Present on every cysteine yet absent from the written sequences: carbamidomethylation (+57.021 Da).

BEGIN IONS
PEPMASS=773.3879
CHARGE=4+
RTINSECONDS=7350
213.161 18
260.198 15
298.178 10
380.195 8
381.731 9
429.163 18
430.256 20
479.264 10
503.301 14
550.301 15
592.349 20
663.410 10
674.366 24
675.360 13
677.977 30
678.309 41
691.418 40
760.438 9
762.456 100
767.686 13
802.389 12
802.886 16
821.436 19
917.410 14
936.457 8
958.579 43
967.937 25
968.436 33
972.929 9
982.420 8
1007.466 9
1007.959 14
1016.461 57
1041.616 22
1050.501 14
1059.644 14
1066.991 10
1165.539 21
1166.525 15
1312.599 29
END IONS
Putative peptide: LVLEHVAPVTPTDDYKFDNDFGNGWLK
Assignment confidence: near certain
Runners-up: n/a
Mods: none
Molecular formula: C143H208N34O43
Calculated mass: 3089.5135 Da
Matched intensity: 87%
Bonds covered: 18 of 26
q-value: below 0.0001
Marked peaks: 260.198 y2+, 503.301 y4+, 674.366 y6+, 821.436 y7+, 936.457 y8+, 1050.501 y9+, 1165.539 y10+, 1312.599 y11+, 802.389 y13++, 917.410 y15++, 967.937 y16++, 1016.461 y17++, 677.977 y17+++, 1066.991 y18++, 213.161 b2+, 592.349 b5+, 691.418 b6+, 762.456 b7+, 381.731 b7++, 430.256 b8++, 958.579 b9+, 1007.466 y17-H2O++, 1007.959 y17-NH3++, 1041.616 b10-H2O+, 298.178 internal PVT, 380.195 internal LEH, 429.163 internal PTDD, 479.264 internal VLEH, 678.309 y17+++ isotope, 802.886 y13++ isotope, 968.436 y16++ isotope

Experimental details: The peptides come from proteins digested with trypsin. The measurements were made on Q Exactive.